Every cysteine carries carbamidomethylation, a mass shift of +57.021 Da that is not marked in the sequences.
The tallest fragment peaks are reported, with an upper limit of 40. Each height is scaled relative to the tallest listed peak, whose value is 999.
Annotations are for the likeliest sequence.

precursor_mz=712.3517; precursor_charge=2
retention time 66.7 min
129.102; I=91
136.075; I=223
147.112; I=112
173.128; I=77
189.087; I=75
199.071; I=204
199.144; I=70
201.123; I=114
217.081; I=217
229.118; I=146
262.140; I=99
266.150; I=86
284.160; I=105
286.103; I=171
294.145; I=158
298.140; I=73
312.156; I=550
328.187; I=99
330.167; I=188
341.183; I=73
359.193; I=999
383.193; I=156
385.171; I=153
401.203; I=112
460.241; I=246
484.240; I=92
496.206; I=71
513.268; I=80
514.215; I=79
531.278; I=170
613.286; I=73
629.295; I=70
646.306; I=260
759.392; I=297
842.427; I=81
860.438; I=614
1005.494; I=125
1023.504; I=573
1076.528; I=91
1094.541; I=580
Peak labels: {"147.112": "y1 +K", "262.140": "y2 +D", "359.193": "y3 +P", "460.241": "y4 +T", "531.278": "y5 +A", "646.306": "y6 +D", "759.392": "y7 +L", "860.438": "y8 +T", "1023.504": "y9 +Y", "1094.541": "y10 +A", "217.081": "b2 +ES", "330.167": "b3 +I", "401.203": "b4 +A", "129.102": "y1-H2O", "341.183": "y3-H2O", "513.268": "y5-H2O", "842.427": "y8-H2O", "1005.494": "y9-H2O", "1076.528": "y10-H2O", "199.071": "b2-H2O", "312.156": "b3-H2O", "383.193": "b4-H2O", "189.087": "a2", "173.128": "internal SI-CO", "201.123": "internal SI", "229.118": "internal LD", "385.171": "internal DATP", "136.075": "Y immonium"}
Peptide call: ESIAYTLDATPDK (confident)
Mods: none; Formula: C62H98N14O24; Error: +0.7 ppm; Backbone bonds with an ion: 11 of 12; Neutral mass: 1422.689 Da

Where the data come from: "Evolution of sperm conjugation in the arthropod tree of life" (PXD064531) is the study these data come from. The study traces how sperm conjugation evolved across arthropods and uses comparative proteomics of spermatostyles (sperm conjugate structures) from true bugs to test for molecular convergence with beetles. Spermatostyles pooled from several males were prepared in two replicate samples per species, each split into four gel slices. The protease used was trypsin. Acquisition instrument: Orbitrap Fusion Lumos.